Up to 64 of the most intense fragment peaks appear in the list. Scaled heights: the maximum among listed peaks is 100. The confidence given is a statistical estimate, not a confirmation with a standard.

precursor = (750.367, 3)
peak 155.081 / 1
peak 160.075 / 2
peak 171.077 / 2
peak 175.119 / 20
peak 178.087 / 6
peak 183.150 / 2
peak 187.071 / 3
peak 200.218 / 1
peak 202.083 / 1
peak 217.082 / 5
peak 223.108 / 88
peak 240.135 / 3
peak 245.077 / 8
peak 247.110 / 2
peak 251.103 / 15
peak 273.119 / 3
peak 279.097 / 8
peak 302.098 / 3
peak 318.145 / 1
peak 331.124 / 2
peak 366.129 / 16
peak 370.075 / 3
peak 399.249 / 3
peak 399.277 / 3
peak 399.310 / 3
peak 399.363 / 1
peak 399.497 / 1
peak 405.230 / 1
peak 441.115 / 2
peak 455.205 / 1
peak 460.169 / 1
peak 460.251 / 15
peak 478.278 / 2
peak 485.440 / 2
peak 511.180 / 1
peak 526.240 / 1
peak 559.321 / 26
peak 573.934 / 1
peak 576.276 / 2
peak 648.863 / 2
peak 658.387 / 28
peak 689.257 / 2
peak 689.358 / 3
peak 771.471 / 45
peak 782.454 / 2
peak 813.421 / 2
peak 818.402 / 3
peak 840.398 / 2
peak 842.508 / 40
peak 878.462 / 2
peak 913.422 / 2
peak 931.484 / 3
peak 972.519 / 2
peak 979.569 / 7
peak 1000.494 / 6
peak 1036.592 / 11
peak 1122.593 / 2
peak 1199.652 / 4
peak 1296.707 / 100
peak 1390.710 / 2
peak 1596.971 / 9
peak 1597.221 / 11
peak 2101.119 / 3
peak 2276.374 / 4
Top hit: SYDEGSGEKPYGHALVVGIDR
Confidence in the match: 99%
PTMs: none; Elemental formula: C98H149N27O34; Share of listed intensity explained: 81%; Bond coverage: 12 of 20; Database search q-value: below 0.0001; From protein: Large ribosomal subunit protein eL27 (G4VF81); Residues: 35-55; Species: Schistosoma mansoni; Precursor neutral mass: 2248.079 Da
Fragment ions: 175.119 y1; 187.071 int(EG); 202.083 int(GSG); 217.082 int(DE-CO); 223.108 a2; 245.077 int(DE); 251.103 b2; 273.119 y2-NH3; 279.097 int(YD); 302.098 int(DEG); 318.145 int(PYG); 331.124 int(EGSG); 366.129 b3; 455.205 int(PYGH); 460.251 y4; 526.240 int(PYGHA); 559.321 y5; 648.863 y12^2; 658.387 y6; 771.471 y7; 842.508 y8; 979.569 y9; 1036.592 y10; 1199.652 y11; 1296.707 y12

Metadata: Sampled organism(s): Schistosoma mansoni. Experimental condition: material: esophageal fragment; time: adult, 45 days after mouse infection. The proteins underwent trypsin digestion.